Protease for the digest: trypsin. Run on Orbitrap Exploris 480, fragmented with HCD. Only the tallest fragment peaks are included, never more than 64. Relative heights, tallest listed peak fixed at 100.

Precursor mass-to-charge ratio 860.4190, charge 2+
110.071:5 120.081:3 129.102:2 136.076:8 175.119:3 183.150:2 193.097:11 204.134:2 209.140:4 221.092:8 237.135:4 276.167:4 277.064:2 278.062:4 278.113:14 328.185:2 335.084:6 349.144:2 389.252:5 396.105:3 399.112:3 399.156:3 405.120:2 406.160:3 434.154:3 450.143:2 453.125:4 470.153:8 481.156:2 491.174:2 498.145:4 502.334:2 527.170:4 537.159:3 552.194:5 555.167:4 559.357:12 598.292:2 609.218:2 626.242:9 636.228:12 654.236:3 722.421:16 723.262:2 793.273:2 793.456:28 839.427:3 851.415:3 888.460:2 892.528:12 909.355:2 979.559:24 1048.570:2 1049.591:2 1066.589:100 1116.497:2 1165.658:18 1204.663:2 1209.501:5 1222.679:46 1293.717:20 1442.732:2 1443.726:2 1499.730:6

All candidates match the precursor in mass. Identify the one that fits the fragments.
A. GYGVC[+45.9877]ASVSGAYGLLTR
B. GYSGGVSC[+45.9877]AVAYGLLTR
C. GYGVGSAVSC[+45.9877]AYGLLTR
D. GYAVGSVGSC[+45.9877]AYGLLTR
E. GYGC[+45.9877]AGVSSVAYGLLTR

E. Matching b and y ions: 11 for A, 10 for B, 11 for C, 9 for D and 20 for E.

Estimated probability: 99%
Fragment ions: 1066.589 y10 | 1222.679 y12 | 793.456 y7 | 979.559 y9 | 1293.717 y13 | 1165.658 y11 | 722.421 y6 | 278.113 b3 | 892.528 y8 | 636.228 b7-H2O | 559.357 y5 | 193.097 a2 | 626.242 a7 | 470.153 a5 | 136.076 imm(Y) | 221.092 b2 | 335.084 GC[+45.9877]AG internal | 1499.730 y15 | 389.252 y3 | 555.167 b6 | 527.170 a6 | 278.062 GC[+45.9877]A internal | 498.145 b5 | 276.167 y2 | 654.236 b7 | 851.415 precursor-H2O^2+ | 175.119 y1 | 537.159 b6-H2O | 1048.570 y10-H2O | 1443.726 y14 13C | 723.262 b8-H2O | 1442.732 y14 | 502.334 y4 | 909.355 b10-H2O | 1204.663 y12-H2O